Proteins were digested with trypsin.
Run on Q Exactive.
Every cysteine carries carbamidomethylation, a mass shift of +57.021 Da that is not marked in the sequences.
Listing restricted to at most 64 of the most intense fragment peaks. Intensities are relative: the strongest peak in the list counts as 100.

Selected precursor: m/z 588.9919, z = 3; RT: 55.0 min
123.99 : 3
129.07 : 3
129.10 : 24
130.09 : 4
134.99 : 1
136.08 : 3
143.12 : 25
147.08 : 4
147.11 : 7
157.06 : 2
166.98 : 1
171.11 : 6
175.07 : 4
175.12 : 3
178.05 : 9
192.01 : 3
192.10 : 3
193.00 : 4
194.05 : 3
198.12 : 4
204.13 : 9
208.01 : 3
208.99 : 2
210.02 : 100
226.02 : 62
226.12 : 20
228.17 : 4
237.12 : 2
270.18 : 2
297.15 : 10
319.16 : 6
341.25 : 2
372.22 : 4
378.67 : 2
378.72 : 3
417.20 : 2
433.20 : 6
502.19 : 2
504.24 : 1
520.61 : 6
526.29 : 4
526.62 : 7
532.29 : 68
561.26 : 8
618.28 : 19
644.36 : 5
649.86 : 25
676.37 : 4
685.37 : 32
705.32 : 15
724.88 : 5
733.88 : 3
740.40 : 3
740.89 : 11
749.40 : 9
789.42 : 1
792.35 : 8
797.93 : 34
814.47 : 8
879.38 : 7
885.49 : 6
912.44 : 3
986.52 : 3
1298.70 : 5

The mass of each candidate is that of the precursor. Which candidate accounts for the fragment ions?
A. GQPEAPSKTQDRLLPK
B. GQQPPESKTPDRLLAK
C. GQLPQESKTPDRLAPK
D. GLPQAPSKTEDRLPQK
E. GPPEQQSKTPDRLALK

GLPQAPSKTEDRLPQK (D).

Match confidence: 99%
Assignments:
| m/z | ion |
|---|---|
| 129.10 | y1-H2O |
| 130.09 | y1-NH3 |
| 143.12 | a2 |
| 147.11 | y1 |
| 171.11 | b2 |
| 297.15 | int PQA |
| 372.22 | y3 |
| 378.72 | y6(2+) |
| 532.29 | y14(3+) |
| 649.86 | y11(2+) |
| 676.37 | y12-H2O(2+) |
| 685.37 | y12(2+) |
| 740.40 | y13-H2O(2+) |
| 740.89 | y13-NH3(2+) |
| 749.40 | y13(2+) |
| 789.42 | y14-NH3(2+) |
| 797.93 | y14(2+) |
| 885.49 | y7 |
| 986.52 | y8 |
| 1298.70 | y11 |